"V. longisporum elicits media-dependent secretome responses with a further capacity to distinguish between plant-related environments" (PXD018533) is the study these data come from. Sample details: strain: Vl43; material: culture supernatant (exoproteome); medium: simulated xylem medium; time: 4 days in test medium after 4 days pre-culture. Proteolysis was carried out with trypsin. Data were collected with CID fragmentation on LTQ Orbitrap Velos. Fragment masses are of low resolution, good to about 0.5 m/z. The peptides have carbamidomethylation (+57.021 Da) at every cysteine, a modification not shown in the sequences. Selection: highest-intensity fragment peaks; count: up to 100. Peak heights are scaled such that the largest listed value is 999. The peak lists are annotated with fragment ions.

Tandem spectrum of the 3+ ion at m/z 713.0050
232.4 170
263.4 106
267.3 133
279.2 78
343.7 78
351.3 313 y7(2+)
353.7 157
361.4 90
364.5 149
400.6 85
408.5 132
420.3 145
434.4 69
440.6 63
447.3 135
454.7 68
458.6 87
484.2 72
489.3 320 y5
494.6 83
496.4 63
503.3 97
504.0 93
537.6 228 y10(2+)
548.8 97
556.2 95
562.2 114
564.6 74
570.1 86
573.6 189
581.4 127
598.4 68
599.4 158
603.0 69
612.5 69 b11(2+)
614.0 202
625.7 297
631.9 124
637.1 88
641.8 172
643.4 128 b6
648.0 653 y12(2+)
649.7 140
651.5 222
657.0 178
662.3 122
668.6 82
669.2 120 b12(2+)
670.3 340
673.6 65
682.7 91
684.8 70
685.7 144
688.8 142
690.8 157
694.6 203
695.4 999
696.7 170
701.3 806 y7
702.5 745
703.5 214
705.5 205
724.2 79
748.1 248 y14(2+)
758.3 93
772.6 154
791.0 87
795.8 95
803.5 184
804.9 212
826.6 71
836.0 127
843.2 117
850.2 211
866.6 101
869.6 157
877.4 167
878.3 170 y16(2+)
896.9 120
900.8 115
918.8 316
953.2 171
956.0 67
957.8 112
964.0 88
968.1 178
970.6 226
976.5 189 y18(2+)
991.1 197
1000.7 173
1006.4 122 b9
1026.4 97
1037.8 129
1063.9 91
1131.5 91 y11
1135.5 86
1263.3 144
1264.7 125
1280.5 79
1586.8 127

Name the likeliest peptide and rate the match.
SVPVFLAEYGCNVPDGAEGR, 99%

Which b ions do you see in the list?
b6, b9, b11 and b12.